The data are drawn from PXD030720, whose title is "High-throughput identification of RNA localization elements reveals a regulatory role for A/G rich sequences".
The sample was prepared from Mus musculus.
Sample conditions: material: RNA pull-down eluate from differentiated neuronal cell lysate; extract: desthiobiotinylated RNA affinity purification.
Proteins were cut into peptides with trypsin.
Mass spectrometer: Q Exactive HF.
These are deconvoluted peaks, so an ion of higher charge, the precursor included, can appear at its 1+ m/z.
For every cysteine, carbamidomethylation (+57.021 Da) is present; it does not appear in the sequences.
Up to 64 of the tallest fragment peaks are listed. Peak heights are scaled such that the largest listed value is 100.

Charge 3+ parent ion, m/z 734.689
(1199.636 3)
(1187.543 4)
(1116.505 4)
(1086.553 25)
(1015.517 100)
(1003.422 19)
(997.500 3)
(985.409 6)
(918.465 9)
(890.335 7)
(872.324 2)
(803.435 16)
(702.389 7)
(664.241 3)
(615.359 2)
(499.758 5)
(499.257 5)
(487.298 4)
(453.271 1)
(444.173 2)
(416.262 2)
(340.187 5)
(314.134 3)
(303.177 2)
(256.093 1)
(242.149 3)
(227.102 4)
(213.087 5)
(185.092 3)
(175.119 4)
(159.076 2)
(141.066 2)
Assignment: GTDSTSDPELIAPDTSQALQR
Conf.: 99%
Calculated monoisotopic mass: 2201.0448 Da; Precursor neutral mass: 2201.045 Da
Peak labels:
141.07: b2-18
159.08: b2
175.12: y1
185.09: internal DP-28
213.09: internal DP
227.10: internal PE
242.15: internal LQ
256.09: b3-18
303.18: y2
314.13: internal PDT
340.19: internal PEL
416.26: y3
444.17: b5-18
453.27: internal PELI
487.30: y4
499.26: y9-18^2
499.76: y9-18^2 M+1
615.36: y5
664.24: b7
702.39: y6
803.44: y7
872.32: b9-18
890.34: b9
918.47: y8
985.41: b10-18
997.50: y9-18
1003.42: b10
1015.52: y9
1086.55: y10
1116.51: b11
1187.54: b12
1199.64: y11